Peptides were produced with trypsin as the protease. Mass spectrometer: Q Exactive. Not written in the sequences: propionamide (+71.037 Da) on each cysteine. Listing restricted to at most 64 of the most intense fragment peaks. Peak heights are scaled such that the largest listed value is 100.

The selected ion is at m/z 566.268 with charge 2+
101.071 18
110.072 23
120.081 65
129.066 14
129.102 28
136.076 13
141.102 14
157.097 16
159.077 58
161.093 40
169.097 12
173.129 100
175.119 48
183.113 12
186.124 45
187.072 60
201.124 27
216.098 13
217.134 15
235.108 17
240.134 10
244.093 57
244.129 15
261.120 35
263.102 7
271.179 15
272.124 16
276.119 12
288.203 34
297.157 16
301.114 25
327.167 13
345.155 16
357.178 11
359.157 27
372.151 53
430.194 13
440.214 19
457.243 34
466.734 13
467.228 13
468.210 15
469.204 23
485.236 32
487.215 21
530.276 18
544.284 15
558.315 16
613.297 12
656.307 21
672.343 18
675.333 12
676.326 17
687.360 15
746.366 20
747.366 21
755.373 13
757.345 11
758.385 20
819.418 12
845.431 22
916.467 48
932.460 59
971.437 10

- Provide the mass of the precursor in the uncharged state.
  1130.521 Da, obtained as 2 × (m/z − 1.00728).

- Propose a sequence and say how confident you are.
  AGDQIQSGVDAA (99%)

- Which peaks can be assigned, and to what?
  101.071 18 a(2)
110.072 23 n/a
120.081 65 n/a
129.066 14 b(2)
129.102 28 n/a
136.076 13 n/a
141.102 14 n/a
157.097 16 n/a
159.077 58 n/a
161.093 40 y(2)
169.097 12 n/a
173.129 100 n/a
175.119 48 n/a
183.113 12 n/a
186.124 45 n/a
187.072 60 n/a
201.124 27 n/a
216.098 13 a(3)
217.134 15 n/a
235.108 17 n/a
240.134 10 n/a
244.093 57 b(3)
244.129 15 internal SGV
261.120 35 n/a
263.102 7 n/a
271.179 15 n/a
272.124 16 internal GVD
276.119 12 y(3)
288.203 34 n/a
297.157 16 n/a
301.114 25 internal GDQ
327.167 13 n/a
345.155 16 n/a
357.178 11 y(4)-H2O
359.157 27 internal SGVD
372.151 53 b(4)
430.194 13 n/a
440.214 19 n/a
457.243 34 a(5)
466.734 13 n/a
467.228 13 b(5)-H2O
468.210 15 b(5)-NH3
469.204 23 n/a
485.236 32 b(5)
487.215 21 n/a
530.276 18 n/a
544.284 15 n/a
558.315 16 n/a
613.297 12 b(6)
656.307 21 n/a
672.343 18 n/a
675.333 12 n/a
676.326 17 n/a
687.360 15 n/a
746.366 20 n/a
747.366 21 n/a
755.373 13 n/a
757.345 11 b(8)
758.385 20 n/a
819.418 12 n/a
845.431 22 n/a
916.467 48 n/a
932.460 59 n/a
971.437 10 b(10)

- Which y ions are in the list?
  y2 and y3.

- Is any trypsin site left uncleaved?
  None present.